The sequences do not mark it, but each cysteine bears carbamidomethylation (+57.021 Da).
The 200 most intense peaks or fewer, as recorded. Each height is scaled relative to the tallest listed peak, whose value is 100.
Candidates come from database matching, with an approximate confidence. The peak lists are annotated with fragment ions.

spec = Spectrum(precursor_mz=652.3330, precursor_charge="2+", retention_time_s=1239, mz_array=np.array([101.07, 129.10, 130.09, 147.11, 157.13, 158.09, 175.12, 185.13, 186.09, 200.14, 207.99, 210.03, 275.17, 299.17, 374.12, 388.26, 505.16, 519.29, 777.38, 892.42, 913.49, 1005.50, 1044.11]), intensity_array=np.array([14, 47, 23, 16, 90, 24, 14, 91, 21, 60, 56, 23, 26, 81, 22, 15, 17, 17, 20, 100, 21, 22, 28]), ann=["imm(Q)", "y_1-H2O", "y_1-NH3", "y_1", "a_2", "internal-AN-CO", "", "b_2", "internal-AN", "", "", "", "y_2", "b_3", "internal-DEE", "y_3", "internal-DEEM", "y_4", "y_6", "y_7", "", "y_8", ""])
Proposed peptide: LANIDEEMLQK (secure)
Precursor error: +1.9 ppm | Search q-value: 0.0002 | Precursor neutral mass: 1302.651 Da

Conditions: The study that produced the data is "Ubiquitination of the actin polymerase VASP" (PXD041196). The sample under study is from Homo sapiens. Conditions of this sample: strain: HEK293; material: immunoprecipitated Myc-VASP gel band; genotype: overexpression of Myc-tagged human VASP; treatment: MG-132; dose: 10 µM; time: 1 h; extract: Myc immunoprecipitation. Protease used: trypsin. Tandem mass spectra were obtained on Q Exactive HF by means of HCD fragmentation.